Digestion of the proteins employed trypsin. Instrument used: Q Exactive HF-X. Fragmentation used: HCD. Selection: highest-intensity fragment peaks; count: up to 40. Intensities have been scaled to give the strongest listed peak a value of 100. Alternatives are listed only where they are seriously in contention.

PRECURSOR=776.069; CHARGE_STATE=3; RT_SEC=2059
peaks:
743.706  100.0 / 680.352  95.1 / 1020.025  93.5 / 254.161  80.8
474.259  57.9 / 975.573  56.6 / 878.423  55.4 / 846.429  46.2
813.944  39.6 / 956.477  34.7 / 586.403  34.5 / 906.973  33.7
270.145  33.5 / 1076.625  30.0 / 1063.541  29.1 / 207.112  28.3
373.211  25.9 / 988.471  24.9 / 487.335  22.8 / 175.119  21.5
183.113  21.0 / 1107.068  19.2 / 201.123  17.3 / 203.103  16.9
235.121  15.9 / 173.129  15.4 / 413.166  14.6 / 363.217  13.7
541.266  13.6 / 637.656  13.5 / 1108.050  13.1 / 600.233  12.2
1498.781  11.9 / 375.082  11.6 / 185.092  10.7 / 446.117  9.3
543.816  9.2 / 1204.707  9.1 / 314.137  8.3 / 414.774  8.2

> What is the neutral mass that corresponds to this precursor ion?
It is 2325.185 Da, since (m/z − 1.00728) × 3 gives that value.

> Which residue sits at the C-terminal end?
Lysine, written K.

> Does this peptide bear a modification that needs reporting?
The answer is no.

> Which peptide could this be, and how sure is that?
LSSPEADKGPEEEENKVLARK, firm

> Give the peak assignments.
y4 (487.335), y5 (586.403), y7++ (414.774), y9++ (543.816), y13 (1498.781), y14++ (813.944), y16++ (906.973), y18++ (1020.025), y18+++ (680.352), y19++ (1063.541), b2 (201.123), b2-H2O (183.113), b3-H2O (270.145), a2 (173.129), SPE internal (314.137), PEAD internal (413.166)